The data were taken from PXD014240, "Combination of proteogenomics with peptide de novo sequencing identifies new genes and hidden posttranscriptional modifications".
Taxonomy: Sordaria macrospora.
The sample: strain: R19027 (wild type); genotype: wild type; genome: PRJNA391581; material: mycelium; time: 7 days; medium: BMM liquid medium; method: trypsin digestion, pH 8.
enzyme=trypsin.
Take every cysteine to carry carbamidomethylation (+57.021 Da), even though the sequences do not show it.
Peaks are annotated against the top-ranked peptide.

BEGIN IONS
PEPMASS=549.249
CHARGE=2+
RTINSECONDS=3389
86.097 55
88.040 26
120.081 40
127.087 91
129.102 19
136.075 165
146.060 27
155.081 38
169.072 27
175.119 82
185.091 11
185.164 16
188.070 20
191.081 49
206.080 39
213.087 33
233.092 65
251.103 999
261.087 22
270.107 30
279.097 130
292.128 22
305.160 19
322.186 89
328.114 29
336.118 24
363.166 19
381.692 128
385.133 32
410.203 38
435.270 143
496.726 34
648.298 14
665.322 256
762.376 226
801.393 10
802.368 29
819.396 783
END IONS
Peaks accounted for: y1 175.119, y2 322.186, y3 435.270, y5 665.322, y6 762.376, y6^2+ 381.692, y7 819.396, y7^2+ 410.203, b2 279.097, b3 336.118, y2-NH3 305.160, y5-NH3 648.298, y7-H2O 801.393, y7-NH3 802.368, b2-H2O 261.087, a1 88.040, a2 251.103, int GP-CO 127.087, int GP 155.081, int PD-CO 185.091, int PD 213.087, int GPD 270.107, int PDD 328.114, int GPDD 385.133, imm(L/I) 86.097, imm(F) 120.081, imm(Y) 136.075
Peptide: DYGPDDIFR 99%
Chemical formula: C49H68N12O17
Calculated monoisotopic mass: 1096.4825 Da
Share of listed intensity explained: 91%
Organism: Sordaria macrospora
Precursor neutral mass: 1096.483 Da
Order not fixed by the main ion series: D1-Y2